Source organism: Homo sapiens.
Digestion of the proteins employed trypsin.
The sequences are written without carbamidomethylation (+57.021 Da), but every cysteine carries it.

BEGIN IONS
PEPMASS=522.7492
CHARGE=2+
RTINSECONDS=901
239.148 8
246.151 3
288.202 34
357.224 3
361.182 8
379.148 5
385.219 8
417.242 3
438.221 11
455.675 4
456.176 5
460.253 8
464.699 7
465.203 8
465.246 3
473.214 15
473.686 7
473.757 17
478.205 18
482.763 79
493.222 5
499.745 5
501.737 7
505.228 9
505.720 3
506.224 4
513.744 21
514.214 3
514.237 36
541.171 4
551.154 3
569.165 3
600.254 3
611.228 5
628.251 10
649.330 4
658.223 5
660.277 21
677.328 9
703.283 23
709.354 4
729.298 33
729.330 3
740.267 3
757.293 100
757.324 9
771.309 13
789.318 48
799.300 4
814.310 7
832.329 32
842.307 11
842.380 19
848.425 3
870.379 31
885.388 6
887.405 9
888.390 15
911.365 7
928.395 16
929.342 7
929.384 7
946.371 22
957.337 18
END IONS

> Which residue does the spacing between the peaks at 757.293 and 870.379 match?
The separation is 113.086, consistent with leucine or isoleucine (L/I) at residue mass 113.084.

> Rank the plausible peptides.
  VREY[+79.9663]ELR | firm, 99%

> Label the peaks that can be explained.
288.20 [y2], 417.24 [y3], 660.28 [y4], 789.32 [y5], 473.21 [y6^2], 385.22 [b3], 628.25 [b4], 757.29 [b5], 379.15 [b5^2], 870.38 [b6], 771.31 [y5-H2O], 928.40 [y6-NH3], 464.70 [y6-NH3^2], 239.15 [b2-NH3], 611.23 [b4-NH3], 740.27 [b5-NH3], 357.22 [a3], 600.25 [a4], 729.30 [a5], 842.38 [a6], 473.76 [prec-H3PO4^2], 513.74 [prec-H2O^2], 514.24 [prec-NH3^2], 658.22 [int(REY[+79.9663]E)], 465.20 [y6-NH3^2+i]

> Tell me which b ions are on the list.
b3, b4, b5 and b6.

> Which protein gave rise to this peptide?
Large ribosomal subunit protein uL5 (RPL11, P62913), residues 89 to 95.

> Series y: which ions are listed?
y2, y3, y4, y5 and y6.